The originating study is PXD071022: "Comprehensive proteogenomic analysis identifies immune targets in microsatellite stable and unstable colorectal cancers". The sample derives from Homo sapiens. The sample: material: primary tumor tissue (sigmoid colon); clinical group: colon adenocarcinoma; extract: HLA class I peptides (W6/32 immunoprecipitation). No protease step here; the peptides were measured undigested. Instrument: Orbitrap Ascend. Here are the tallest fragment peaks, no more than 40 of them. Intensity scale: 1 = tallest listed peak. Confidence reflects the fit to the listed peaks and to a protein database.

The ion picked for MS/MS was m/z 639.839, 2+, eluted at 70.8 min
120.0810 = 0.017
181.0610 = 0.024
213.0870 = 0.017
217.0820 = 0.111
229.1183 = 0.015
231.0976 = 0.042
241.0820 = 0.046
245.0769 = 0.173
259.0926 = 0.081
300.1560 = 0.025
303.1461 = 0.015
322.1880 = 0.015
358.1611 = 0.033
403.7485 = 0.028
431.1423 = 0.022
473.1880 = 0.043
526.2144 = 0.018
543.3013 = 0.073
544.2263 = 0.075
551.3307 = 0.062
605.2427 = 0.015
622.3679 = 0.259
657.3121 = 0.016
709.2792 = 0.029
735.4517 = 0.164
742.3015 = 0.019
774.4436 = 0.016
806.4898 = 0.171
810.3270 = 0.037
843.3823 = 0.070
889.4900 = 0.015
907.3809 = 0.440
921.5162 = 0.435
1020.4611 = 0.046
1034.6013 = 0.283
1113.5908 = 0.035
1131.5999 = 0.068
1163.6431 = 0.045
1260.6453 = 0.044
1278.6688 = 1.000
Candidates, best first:
  DEIDAIATKRF	99%
Modified residues: none
Formula: C56H91N15O19
Matched intensity: 73%
Bonds covered: 9 of 10
Observed mass: 1277.663 Da
Order not shown by the fragments: T8-K9
Identified fragments:
* 120.08 = imm. F
* 217.08 = a2
* 229.12 = internal-ID
* 245.08 = b2
* 300.16 = internal-IDA
* 322.19 = y2
* 358.16 = b3
* 403.75 = y7^2
* 473.19 = b4
* 526.21 = b5-H2O
* 544.23 = b5
* 551.33 = y4
* 622.37 = y5
* 657.31 = b6
* 735.45 = y6
* 806.49 = y7
* 921.52 = y8
* 1034.60 = y9
* 1113.59 = b10
* 1163.64 = y10
* 1278.67 = prec
Probably mixed in: EELPTMM[Oxidation]QHF, 2+, precursor 639.78. Ions: b2 259.09, y2 303.15, y5 709.28, y6 810.33, y7 907.38, y8 1020.46